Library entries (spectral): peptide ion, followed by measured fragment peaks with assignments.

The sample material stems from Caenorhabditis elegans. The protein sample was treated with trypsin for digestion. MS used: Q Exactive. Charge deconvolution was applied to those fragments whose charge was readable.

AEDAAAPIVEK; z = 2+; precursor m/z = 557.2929
147.112: 253 [y1]; 152.850: 66; 155.081: 85; 169.134: 90; 173.092: 999 [a2]; 183.150: 123 [internal-PI-28]; 201.087: 433 [b2]; 211.144: 90 [internal-PI]; 256.857: 77; 258.106: 97 [internal-DAA]
276.155: 86 [y2]; 296.775: 88; 316.113: 472 [b3]; 369.134: 124; 375.225: 179 [y3]; 413.169: 83; 415.270: 79; 490.136: 81; 535.736: 138; 585.359: 911 [y5]
656.399: 419 [y6]; 727.435: 400 [y7]; 913.494: 329 [y9]
Assignment confidence: confident, 99%

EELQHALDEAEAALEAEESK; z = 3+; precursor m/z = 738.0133
147.113: 57 [y1]; 155.081: 44; 157.134: 96 [internal-AL-28]; 173.092: 90 [y3-18^2]; 183.076: 66 [internal-EA-18]; 185.128: 73 [internal-AL]; 201.087: 436 [internal-EA]; 215.138: 42 [internal-EL-28]; 216.134: 44 [y2-18]; 217.082: 33 [internal-ES]
231.098: 61 [a2]; 234.145: 253 [y2]; 241.082: 100 [b2-18]; 243.134: 84 [internal-EL]; 245.077: 185 [internal-DE]; 259.092: 151 [b2]; 272.124: 113 [internal-AEA]; 312.118: 93 [internal-EAE-18]; 314.170: 68 [internal-ALE]; 316.114: 124 [internal-DEA]
326.170: 34; 330.129: 113 [internal-EAE]; 345.177: 142 [y3-18]; 354.167: 40 [b3-18]; 363.187: 172 [y3]; 385.207: 39 [internal-EAAL]; 403.202: 35 [y7^2]; 437.214: 75 [internal-HALD]; 445.157: 41 [internal-DEAE]; 474.220: 62 [y4-18]
492.230: 175 [y4]; 514.245: 35; 563.266: 615 [y5]; 566.262: 41; 637.293: 108 [b5]; 674.296: 160 [y6-18]; 678.354: 49; 690.319: 142 [b6-18]; 692.308: 834 [y6]; 708.330: 180 [b6]
803.403: 195 [b7-18]; 805.393: 999 [y7]; 821.416: 166 [b7]; 876.429: 770 [y8]; 918.431: 350 [b8-18]; 936.442: 313 [b8]; 947.467: 547 [y9]; 1007.480: 117; 1037.486: 53 [a9]; 1047.473: 389 [b9-18]
1058.500: 45 [y10-18]; 1065.482: 539 [b9]; 1076.510: 237 [y10]; 1091.504: 52; 1108.528: 56 [a10]; 1118.510: 284 [b10-18]; 1136.521: 645 [b10]; 1207.553: 61; 1237.561: 114 [a11]; 1247.551: 199 [b11-18]
1265.562: 469 [b11]; 1318.589: 85 [b12-18]; 1336.600: 224 [b12]; 1407.635: 115 [b13]
Assignment confidence: confident, 99%

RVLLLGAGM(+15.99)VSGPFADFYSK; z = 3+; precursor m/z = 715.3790
143.117: 37; 147.113: 71 [y1]; 155.081: 55 [internal-GP]; 159.077: 76; 159.091: 259; 167.081: 69; 181.156: 36; 183.113: 39; 185.092: 115; 199.181: 56
211.108: 50; 213.087: 63; 215.138: 75; 217.134: 75 [internal-PF-28]; 224.103: 244; 228.099: 47; 228.134: 184; 230.114: 98; 234.145: 143 [y2]; 245.130: 33 [internal-PF]
300.171: 71; 311.134: 113; 319.584: 40; 327.237: 37; 329.145: 76; 329.181: 66; 333.192: 37; 344.158: 42; 346.210: 35; 390.758: 371 [b8^2]
397.208: 63 [y3]; 414.211: 50; 431.192: 43 [internal-PFAD]; 454.350: 40 [a4]; 457.232: 42; 464.275: 100 [b9^2]; 467.812: 83; 482.343: 228 [b4]; 505.205: 37; 516.248: 42 [y9^2]
525.323: 44; 526.270: 45 [y4-18]; 544.272: 78 [y4]; 595.429: 262 [b5]; 597.270: 45; 643.314: 40; 652.447: 245 [b6]; 658.647: 39; 659.299: 255 [y5]; 695.483: 43
723.489: 343 [b7]; 730.341: 202 [y6]; 740.390: 49; 757.412: 53; 780.507: 999 [b8]; 877.400: 92 [y7]; 878.412: 99; 927.548: 702 [b9]; 974.459: 663 [y8]; 1031.477: 616 [y9]
1118.515: 797 [y10]; 1217.578: 213 [y11]; 1783.819: 44; 2029.520: 47
Assignment confidence: confident, 99%